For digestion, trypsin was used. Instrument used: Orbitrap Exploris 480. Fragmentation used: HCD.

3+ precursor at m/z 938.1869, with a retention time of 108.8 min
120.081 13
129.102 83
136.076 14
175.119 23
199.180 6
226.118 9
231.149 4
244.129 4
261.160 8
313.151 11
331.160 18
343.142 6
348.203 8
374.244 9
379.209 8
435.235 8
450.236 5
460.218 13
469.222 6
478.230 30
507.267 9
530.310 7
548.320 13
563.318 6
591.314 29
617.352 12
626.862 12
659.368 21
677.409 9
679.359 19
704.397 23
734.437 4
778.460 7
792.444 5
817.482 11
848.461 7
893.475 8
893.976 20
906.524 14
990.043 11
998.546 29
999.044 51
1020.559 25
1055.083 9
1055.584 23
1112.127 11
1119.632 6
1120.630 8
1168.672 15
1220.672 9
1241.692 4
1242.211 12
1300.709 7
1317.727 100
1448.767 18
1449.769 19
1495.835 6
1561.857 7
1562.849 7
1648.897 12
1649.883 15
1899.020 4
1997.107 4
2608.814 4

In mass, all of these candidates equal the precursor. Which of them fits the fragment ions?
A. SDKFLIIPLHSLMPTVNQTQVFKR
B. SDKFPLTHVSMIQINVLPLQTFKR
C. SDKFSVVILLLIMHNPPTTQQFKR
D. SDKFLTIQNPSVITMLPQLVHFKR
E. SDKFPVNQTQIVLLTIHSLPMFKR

Answer A: SDKFLIIPLHSLMPTVNQTQVFKR.

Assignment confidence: 99%
Fragment ions:
120.081 → imm. F
175.119 → y1
244.129 → DK internal
261.160 → FL internal
313.151 → b3-H2O
331.160 → b3
348.203 → PLH internal
374.244 → FLI internal
435.235 → PLHS internal
450.236 → a4
460.218 → b4-H2O
469.222 → HSLM internal
478.230 → b4
548.320 → PLHSL internal
563.318 → a5
591.314 → b5
617.352 → b11-H2O(2+)
659.368 → y11(2+)
677.409 → y5
679.359 → PLHSLM internal
704.397 → b6
778.460 → y6
817.482 → b7
893.475 → y15(2+)
906.524 → y7
998.546 → y17(2+)
999.044 → y17(2+) isotope
1020.559 → y8
1055.083 → y18(2+)
1055.584 → y18(2+) isotope
1119.632 → y9
1120.630 → y9 isotope
1220.672 → y10
1241.692 → y21(2+)
1300.709 → y11-NH3
1317.727 → y11
1448.767 → y12
1449.769 → y12 isotope
1495.835 → b13
1561.857 → y13
1562.849 → y13 isotope
1648.897 → y14
1899.020 → y16